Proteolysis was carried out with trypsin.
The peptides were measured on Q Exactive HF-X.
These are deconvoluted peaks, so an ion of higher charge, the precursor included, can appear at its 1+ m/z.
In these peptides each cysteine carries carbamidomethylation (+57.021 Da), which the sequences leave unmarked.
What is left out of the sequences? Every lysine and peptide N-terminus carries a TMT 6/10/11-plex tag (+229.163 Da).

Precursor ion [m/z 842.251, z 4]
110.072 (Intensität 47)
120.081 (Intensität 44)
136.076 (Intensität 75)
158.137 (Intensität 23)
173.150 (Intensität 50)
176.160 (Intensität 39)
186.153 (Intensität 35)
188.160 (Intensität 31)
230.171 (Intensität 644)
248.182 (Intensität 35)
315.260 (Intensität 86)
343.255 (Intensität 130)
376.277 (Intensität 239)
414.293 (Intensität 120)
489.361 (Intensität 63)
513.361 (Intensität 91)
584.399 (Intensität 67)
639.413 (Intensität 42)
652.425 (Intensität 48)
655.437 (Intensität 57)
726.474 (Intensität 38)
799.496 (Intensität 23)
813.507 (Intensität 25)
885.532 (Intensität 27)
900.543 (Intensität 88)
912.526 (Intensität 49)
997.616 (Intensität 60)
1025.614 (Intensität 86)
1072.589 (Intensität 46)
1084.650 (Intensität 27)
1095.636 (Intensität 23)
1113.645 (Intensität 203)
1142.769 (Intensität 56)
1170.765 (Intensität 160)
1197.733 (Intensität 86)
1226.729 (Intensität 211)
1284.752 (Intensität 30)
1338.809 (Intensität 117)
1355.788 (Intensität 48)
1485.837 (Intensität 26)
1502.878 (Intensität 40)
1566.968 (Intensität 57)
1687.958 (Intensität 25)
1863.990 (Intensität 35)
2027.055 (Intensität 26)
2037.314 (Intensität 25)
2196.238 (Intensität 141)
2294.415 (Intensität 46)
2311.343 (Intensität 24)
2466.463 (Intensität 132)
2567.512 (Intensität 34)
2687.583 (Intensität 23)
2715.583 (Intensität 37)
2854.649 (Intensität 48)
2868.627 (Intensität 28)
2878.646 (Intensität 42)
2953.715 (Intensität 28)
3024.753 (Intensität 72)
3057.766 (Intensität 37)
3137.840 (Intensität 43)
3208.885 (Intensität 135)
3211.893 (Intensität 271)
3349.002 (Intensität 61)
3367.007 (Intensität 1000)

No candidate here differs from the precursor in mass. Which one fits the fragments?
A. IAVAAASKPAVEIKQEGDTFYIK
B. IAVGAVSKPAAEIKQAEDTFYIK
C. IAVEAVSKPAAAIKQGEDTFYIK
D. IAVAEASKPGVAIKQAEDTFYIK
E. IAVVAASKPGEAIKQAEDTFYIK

A
Matched b and y fragment ions: 20 for A, 10 for B, 12 for C, 11 for D and 10 for E.

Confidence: near certain, 99%
Fragment ions: 120.081 -> F immonium, 136.076 -> Y immonium, 230.171 -> cleaved tag, 315.260 -> a1, 343.255 -> b1, 376.277 -> y1, 414.293 -> b2, 489.361 -> y2, 513.361 -> b3, 584.399 -> b4, 652.425 -> y3, 655.437 -> b5, 726.474 -> b6, 799.496 -> y4, 813.507 -> b7, 900.543 -> y5, 1072.589 -> y7, 1142.769 -> a8, 1170.765 -> b8, 1566.968 -> b12, 2037.314 -> b14, 2196.238 -> y15, 2294.415 -> b16, 2466.463 -> b18, 2567.512 -> b19